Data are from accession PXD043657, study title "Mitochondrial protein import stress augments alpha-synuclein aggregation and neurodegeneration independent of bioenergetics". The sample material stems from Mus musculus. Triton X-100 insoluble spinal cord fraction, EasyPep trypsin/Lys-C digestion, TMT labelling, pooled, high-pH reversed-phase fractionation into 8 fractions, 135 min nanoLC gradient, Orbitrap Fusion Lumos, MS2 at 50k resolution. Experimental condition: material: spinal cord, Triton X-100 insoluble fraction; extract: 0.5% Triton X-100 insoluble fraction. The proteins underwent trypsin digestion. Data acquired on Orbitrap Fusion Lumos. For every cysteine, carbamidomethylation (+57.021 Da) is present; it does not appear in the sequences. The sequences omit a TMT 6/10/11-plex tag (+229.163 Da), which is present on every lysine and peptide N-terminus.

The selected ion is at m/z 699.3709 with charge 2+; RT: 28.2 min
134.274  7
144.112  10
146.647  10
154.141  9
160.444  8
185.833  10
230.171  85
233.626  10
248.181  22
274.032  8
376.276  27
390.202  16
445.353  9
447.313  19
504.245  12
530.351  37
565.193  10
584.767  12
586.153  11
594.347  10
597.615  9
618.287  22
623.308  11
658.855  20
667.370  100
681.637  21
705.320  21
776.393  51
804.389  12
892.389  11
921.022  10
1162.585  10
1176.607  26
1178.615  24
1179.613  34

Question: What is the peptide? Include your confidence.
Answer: CNNSVM(ox)AK, probability 0.99

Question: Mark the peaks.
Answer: intact tag at 230.17 | y1 at 376.28 | b1 at 390.20 | y2 at 447.31 | b2 at 504.25 | y3-CH4SO at 530.35 | y3 at 594.35 | b3 at 618.29 | parent-CH4SO++ at 667.37 | b4 at 705.32 | a5 at 776.39 | b5 at 804.39

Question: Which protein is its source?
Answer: Cytospin-B (Specc1, Q5SXY1), residues 527 to 534.

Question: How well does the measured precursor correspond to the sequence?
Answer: Since the calculated m/z is 699.3677, the error works out to +4.6 ppm.

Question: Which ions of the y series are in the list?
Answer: y1, y2 and y3.

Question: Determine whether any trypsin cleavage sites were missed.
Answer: It has none.